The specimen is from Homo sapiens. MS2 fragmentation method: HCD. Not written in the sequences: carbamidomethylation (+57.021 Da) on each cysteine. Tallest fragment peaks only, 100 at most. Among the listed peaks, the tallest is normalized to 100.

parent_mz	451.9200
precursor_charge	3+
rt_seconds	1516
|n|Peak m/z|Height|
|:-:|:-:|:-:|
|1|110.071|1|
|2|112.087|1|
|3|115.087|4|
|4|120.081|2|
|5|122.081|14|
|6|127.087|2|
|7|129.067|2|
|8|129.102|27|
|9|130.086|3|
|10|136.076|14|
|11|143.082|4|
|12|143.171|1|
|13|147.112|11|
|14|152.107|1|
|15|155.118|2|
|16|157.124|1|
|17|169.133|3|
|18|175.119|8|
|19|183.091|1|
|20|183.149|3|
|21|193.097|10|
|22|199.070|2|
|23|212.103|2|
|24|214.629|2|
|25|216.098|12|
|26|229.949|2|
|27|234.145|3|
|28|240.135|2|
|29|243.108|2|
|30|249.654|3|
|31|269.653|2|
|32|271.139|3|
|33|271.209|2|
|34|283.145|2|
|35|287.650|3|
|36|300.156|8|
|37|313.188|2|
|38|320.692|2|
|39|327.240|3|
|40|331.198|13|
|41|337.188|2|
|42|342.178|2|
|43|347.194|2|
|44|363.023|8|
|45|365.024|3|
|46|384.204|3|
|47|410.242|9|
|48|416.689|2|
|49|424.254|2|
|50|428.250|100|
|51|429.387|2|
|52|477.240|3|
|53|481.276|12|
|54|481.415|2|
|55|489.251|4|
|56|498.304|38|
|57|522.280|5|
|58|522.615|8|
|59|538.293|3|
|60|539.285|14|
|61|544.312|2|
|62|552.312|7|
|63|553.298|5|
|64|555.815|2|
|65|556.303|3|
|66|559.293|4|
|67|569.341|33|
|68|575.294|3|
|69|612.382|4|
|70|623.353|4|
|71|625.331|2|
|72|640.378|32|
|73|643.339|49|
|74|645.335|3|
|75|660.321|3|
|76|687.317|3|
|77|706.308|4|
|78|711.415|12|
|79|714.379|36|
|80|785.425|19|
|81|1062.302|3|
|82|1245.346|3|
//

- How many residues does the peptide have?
  Length: 14 residues.

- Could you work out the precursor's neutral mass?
  M = (m/z − 1.00728) × 3 = 1352.738 Da.

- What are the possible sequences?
  KVVNGAAASQPPSK (prob. 0.99)

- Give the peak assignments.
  {"y1": 147.11, "y2": 234.15, "y3": 331.20, "y4": 428.25, "y4^2": 214.63, "y5": 556.30, "y6": 643.34, "y7": 714.38, "b3": 327.24, "b5": 498.30, "b5^2": 249.65, "b6": 569.34, "b7": 640.38, "b7^2": 320.69, "b8": 711.42, "y1-H2O": 129.10, "y1-NH3": 130.09, "y3-H2O": 313.19, "y4-H2O": 410.24, "y5-H2O": 538.29, "y5-NH3": 539.29, "y5-H2O^2": 269.65, "y6-H2O": 625.33, "y8-H2O^2": 384.20, "b3-H2O^2": 155.12, "b4-NH3": 424.25, "b5-NH3": 481.28, "b6-NH3": 552.31, "b7-NH3": 623.35, "a7": 612.38, "AA-CO internal": 115.09, "GA internal": 129.07, "AA internal": 143.08, "SQ internal": 216.10, "NGA internal": 243.11, "VNG internal": 271.14, "VNGA internal": 342.18}

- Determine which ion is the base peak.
  m/z 428.250 corresponds to y4, i.e. the last 4 residues (PPSK), charge 1+.

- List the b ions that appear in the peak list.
  b3, b5, b6, b7 and b8.

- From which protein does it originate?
  Splicing factor 3B subunit 1 (SF3B1, O75533), residues 182 to 195.